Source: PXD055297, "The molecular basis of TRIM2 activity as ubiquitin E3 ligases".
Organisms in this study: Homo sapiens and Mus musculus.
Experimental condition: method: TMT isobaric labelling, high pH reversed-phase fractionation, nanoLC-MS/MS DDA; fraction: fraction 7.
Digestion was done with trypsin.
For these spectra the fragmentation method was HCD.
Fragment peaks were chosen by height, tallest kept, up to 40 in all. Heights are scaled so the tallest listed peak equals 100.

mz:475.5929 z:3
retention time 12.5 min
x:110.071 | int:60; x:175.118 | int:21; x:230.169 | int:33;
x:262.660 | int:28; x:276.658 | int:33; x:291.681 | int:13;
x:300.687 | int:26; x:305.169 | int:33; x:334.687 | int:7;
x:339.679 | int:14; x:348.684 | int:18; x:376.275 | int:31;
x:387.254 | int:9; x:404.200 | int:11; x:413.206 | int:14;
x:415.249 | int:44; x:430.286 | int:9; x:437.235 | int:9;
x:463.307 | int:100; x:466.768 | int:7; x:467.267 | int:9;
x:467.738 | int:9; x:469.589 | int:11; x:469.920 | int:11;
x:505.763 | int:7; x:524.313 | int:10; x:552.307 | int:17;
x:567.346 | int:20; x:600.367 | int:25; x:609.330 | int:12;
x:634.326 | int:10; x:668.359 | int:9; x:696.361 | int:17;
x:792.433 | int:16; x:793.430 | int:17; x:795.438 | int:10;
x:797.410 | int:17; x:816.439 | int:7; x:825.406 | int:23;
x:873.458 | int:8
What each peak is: 376.28 (y1), 463.31 (y2), 600.37 (y3), 300.69 (y3++), 816.44 (y5), 873.46 (y6), 437.24 (y6++), 505.76 (y7++), 415.25 (b2), 552.31 (b3), 276.66 (b3++), 609.33 (b4), 305.17 (b4++), 696.36 (b5), 348.68 (b5++), 825.41 (b6), 413.21 (b6++), 291.68 (y3-H2O++), 339.68 (b5-H2O++), 404.20 (b6-H2O++), 387.25 (a2), 524.31 (a3), 797.41 (a6), 469.59 (precursor-H2O+++), 469.92 (precursor-NH3+++), 110.07 (imm. H), 230.17 (whole tag)
Candidates:
1. (+229.16)-GQHGSEHSK(+229.16) | almost certain, 99%
Modifications: a TMT 6/10/11-plex tag on the N-terminus and a TMT 6/10/11-plex tag on K9
Theoretical neutral mass: 1423.7574 Da
Mass error: -0.4 ppm
Matched intensity: 78%
Backbone bonds with an ion: 7 of 8
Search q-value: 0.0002
Measured neutral mass: 1423.757 Da
Residues whose order the peaks leave open: G1-Q2